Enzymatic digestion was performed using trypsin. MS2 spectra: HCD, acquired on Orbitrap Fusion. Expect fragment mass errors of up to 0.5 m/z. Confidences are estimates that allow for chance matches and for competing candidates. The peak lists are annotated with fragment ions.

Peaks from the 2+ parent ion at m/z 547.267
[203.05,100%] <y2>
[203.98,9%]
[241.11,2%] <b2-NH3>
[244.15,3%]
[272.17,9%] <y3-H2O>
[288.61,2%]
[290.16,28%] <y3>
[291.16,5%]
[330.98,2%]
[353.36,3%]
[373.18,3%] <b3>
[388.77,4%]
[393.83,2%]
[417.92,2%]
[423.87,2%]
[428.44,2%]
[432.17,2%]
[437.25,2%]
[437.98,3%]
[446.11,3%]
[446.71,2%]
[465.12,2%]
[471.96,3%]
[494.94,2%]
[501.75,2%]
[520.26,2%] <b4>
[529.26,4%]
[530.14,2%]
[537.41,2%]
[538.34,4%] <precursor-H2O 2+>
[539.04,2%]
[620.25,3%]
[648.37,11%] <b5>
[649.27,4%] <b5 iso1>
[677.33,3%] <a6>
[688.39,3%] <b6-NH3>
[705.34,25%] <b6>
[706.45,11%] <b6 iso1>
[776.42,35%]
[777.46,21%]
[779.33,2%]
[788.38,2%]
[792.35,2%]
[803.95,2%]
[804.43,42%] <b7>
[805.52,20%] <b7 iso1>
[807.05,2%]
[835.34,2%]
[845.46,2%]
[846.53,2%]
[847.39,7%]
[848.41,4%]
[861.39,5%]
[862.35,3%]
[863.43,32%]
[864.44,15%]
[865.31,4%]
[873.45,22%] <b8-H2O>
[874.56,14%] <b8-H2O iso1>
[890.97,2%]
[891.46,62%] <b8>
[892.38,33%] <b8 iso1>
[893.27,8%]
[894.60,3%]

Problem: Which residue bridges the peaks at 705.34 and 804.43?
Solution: Observed difference: 99.09. Matching residue: valine (V). Residue mass: 99.07.

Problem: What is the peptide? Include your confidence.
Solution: TRDFQGVSPS, probability 99%

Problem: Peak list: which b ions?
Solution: b3, b4, b5, b6, b7 and b8.

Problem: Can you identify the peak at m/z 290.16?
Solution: At m/z 290.16: y3, corresponding to the last 3 residues (SPS), charge 1+.

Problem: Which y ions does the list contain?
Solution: y2 and y3.

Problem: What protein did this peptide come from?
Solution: Large ribosomal subunit protein uL5c (RPL5, O04603), residues 166 to 175.